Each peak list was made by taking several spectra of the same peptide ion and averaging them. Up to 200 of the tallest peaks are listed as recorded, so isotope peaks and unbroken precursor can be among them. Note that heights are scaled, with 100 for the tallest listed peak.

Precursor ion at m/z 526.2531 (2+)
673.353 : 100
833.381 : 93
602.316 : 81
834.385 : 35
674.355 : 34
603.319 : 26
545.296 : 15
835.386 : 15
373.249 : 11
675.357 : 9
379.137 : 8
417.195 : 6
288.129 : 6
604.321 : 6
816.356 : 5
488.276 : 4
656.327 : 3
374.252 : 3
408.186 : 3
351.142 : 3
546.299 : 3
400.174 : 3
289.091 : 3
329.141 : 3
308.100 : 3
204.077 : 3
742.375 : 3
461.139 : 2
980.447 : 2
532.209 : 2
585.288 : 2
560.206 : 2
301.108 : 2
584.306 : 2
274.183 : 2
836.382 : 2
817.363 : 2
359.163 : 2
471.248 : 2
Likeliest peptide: AFC[+57.0215]AGGDVVR (near certain, 99%)
Modifications: carbamidomethylation on C3
Formula: C44H70N14O14S
Calculated monoisotopic mass: 1050.4917 Da
Share of listed intensity explained: 95%
Cleavages seen: 8 of 9
Order not fixed by the main ion series: V9-R10
Assignments: 274.18 (y2+) | 373.25 (y3+) | 488.28 (y4+) | 545.30 (y5+) | 602.32 (y6+) | 673.35 (y7+) | 833.38 (y8+) | 417.20 (y8++) | 980.45 (y9+) | 379.14 (b3+) | 471.25 (y4-NH3+) | 584.31 (y6-H2O+) | 585.29 (y6-NH3+) | 656.33 (y7-NH3+) | 816.36 (y8-NH3+) | 408.19 (y8-H2O++) | 351.14 (a3+) | 289.09 (int. C[+57.0215]AG) | 301.11 (int. AGGD) | 308.10 (int. FC[+57.0215]) | 329.14 (int. GGDV) | 374.25 (y3+ isotope) | 546.30 (y5+ isotope) | 603.32 (y6+ isotope) | 604.32 (y6+ 2nd isotope) | 674.36 (y7+ isotope) | 675.36 (y7+ 2nd isotope) | 817.36 (y8-NH3+ isotope) | 834.39 (y8+ isotope) | 835.39 (y8+ 2nd isotope) | 836.38 (y8+ 3rd isotope)

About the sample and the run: This one is from Zea mays. Peptides were fragmented with CID.